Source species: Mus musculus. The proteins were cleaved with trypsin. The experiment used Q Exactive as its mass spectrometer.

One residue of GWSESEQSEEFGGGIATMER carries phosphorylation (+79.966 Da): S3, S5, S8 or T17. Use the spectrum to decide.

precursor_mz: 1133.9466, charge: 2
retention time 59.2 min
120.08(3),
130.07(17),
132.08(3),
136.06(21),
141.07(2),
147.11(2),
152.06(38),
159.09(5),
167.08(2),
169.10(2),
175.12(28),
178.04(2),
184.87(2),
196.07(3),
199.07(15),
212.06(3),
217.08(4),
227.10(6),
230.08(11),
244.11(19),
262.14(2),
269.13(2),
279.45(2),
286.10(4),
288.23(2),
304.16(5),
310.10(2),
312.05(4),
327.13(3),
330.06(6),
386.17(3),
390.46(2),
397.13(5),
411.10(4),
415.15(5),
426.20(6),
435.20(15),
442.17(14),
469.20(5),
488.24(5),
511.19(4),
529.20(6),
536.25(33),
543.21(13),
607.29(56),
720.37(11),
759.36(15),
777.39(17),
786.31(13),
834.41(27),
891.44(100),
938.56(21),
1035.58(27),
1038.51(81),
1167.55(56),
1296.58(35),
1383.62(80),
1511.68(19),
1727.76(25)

b3+ at 411.10 and y16+ at 1727.76 can be matched with the modification on S3, but not with it on S5. The assignment to S3 agrees with y13+ at 1383.62, y14+ at 1511.68 and y16+ at 1727.76, while the assignment to S8 does not. y9+ at 891.44, y10+ at 1038.51 and y13+ at 1383.62 can be explained by S3 but not by T17. It is on S3, making the peptide GWS[Phospho]ESEQSEEFGGGIATMER.

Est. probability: 0.98
Peak assignments:
175.12 → y1+
304.16 → y2+
435.20 → y3+
536.25 → y4+
607.29 → y5+
720.37 → y6+
777.39 → y7+
834.41 → y8+
891.44 → y9+
1038.51 → y10+
1167.55 → y11+
1296.58 → y12+
1383.62 → y13+
1511.68 → y14+
1727.76 → y16+
244.11 → b2+
411.10 → b3+
442.17 → b4-H3PO4+
529.20 → b5-H3PO4+
786.31 → b7-H3PO4+
199.07 → internal ES-H2O
217.08 → internal ES
120.08 → imm. F
159.09 → imm. W